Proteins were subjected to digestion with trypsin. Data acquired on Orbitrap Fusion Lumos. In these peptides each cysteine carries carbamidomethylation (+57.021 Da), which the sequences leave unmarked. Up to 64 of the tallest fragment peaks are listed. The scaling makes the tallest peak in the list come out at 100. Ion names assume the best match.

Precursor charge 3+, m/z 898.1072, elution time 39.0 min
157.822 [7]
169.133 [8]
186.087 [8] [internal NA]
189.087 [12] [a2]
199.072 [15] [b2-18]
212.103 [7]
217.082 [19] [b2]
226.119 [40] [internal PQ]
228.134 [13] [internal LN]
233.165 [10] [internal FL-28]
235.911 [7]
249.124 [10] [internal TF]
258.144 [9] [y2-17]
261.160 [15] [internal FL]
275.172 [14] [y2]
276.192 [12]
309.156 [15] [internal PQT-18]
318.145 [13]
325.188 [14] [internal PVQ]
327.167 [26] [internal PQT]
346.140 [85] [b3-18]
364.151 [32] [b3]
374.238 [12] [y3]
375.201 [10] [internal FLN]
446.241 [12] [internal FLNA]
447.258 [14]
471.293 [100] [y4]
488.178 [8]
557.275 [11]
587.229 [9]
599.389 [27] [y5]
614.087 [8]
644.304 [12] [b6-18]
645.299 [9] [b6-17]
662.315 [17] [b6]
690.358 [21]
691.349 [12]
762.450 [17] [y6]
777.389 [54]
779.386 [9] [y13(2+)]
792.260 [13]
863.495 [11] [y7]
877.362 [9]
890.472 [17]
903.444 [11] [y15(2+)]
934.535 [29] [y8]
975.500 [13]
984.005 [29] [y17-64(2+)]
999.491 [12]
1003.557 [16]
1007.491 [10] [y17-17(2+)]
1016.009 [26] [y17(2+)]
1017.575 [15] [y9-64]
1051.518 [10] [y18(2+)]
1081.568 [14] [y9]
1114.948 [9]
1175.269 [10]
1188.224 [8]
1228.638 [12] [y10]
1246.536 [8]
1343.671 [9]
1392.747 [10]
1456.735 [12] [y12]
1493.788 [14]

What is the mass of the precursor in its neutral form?
2691.300 Da, which is the difference m/z − 1.00728 multiplied by 3.

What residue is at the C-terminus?
Residue: lysine (K).

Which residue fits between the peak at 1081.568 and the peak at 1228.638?
The gap is 147.070, which matches phenylalanine (F), residue mass 147.068.

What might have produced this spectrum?
DTFLNAPQTFTNNFM(ox)ATYKPVQK (almost certain, 99%)

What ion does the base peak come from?
Peak at m/z 471.293, assigned y4: the last 4 residues (PVQK), charge 1+.

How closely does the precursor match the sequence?
Calculated m/z 898.1074 implies an error of -0.2 ppm.